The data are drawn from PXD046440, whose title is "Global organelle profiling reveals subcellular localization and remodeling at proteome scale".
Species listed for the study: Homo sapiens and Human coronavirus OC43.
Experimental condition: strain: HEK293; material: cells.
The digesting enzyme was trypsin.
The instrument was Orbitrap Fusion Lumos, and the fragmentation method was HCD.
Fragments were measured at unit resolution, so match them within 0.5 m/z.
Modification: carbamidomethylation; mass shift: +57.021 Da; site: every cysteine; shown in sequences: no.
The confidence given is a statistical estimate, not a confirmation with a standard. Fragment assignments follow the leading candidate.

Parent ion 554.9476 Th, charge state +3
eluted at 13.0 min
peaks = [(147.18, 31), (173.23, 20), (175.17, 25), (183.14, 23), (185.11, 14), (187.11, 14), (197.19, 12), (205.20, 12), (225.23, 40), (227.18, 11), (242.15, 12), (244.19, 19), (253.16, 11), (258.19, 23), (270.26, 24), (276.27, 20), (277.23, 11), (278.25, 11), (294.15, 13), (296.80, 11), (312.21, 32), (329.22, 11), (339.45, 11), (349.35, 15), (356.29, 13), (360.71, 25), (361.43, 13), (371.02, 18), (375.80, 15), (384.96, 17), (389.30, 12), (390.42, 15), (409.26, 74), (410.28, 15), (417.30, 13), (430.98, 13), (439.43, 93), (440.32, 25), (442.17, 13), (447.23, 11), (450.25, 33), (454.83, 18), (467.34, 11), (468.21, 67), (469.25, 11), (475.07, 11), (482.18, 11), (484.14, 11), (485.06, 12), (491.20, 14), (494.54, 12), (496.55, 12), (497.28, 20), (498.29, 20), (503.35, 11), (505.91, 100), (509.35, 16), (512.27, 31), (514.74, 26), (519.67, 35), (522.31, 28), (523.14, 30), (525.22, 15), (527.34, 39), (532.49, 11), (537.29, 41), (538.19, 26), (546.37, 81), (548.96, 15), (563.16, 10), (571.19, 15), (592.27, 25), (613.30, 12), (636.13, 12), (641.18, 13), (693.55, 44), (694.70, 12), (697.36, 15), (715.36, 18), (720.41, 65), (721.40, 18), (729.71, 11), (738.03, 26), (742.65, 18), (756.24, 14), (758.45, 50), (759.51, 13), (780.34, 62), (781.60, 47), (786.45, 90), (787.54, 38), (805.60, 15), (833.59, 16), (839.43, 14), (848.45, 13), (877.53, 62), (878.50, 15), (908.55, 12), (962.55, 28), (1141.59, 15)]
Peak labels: [(175.17, "y1"), (294.15, "y2-H2O"), (312.21, "y2"), (409.26, "y3"), (410.28, "y3 iso1"), (439.43, "y8++"), (442.17, "b9++"), (475.07, "y9++"), (522.31, "y4"), (693.55, "y6"), (694.70, "y6 iso1"), (697.36, "b7-H2O"), (715.36, "b7"), (738.03, "y14++"), (780.34, "y7"), (781.60, "y15++"), (786.45, "b8"), (787.54, "b8 iso1"), (877.53, "y8"), (878.50, "y8 iso1"), (1141.59, "b12")]
Peptide call: TSGREPSAPSGNLPHR
Assignment confidence: 99%
Modified residues: none; Chemical formula: C68H111N25O24; Monoisotopic mass: 1661.8234 Da; Share of listed intensity explained: 31%; Bonds covered: 10 of 15; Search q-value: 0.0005; Protein's organism: Homo sapiens; Residues the ladder does not order: G3-S7, G11-N12